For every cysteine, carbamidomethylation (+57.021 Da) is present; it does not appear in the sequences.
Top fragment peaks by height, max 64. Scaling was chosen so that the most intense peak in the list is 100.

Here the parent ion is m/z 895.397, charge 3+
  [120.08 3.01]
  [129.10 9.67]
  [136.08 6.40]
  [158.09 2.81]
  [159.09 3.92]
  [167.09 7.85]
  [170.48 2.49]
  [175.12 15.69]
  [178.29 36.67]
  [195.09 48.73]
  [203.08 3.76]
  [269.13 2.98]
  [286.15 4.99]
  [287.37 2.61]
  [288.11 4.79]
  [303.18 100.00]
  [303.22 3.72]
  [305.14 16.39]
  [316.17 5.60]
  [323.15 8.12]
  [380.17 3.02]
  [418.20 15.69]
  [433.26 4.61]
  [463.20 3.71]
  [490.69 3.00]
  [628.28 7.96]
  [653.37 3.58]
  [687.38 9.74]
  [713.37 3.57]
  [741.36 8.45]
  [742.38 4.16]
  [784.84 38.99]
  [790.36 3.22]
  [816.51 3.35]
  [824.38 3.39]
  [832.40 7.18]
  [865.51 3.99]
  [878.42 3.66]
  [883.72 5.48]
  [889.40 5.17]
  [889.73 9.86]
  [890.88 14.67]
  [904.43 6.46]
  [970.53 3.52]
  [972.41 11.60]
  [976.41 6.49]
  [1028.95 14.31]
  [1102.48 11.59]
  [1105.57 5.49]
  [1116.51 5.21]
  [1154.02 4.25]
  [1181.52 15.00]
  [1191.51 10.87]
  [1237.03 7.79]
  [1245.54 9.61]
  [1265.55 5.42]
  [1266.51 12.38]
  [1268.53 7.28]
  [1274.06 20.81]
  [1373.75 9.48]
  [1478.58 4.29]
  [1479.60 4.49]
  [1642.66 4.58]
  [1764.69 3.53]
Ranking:
1. HGQGTFIYPDGSRYEGEWADDQR (confident, 99%)
PTMs: none
Molecular formula: C117H162N34O40
Calculated monoisotopic mass: 2683.1688 Da
Bonds covered: 14 of 22
Source protein: Radial spoke head 1 homolog (Rsph1, Q8VIG3)
Position in protein: 77-99
Order not shown by the fragments: P9-D10, G11-R13, Y14-E15, G16-D20
Peaks accounted for:
* 303.18 = y2
* 195.09 = b2
* 784.84 = y13^2
* 1274.06 = y22^2
* 305.14 = b3-H2O
* 175.12 = y1
* 418.20 = y3
* 1181.52 = y20^2
* 890.88 = y15^2
* 1028.95 = y17^2
* 972.41 = y16^2
* 1102.48 = y18^2
* 1191.51 = b21^2
* 889.73 = parent-NH3^3
* 1245.54 = y21^2
* 741.36 = b7
* 323.15 = b3
* 628.28 = b6
* 167.09 = a2
* 1237.03 = y21-NH3^2
* 1268.53 = y10
* 976.41 = y8
* 904.43 = b8
* 136.08 = imm(Y)
* 1265.55 = y22-NH3^2
* 1116.51 = b10
* 889.40 = parent-H2O^3
* 286.15 = y2-NH3
* 159.09 = imm(W)
* 463.20 = b5-H2O
* 713.37 = a7
* 380.17 = b4
* 120.08 = imm(F)
* 158.09 = y1-NH3

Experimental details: Biological source: Mus musculus. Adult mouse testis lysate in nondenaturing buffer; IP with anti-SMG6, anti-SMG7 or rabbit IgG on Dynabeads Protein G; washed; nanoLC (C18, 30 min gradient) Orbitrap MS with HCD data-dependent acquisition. Experimental condition: material: chromatoid body from testis; genotype: control (Smg6 floxed, Ngn3-Cre negative); extract: DDX4 immunoprecipitation (chromatoid body isolation). The digesting enzyme was trypsin. Instrument used: LTQ Orbitrap Elite. Fragmentation used: HCD.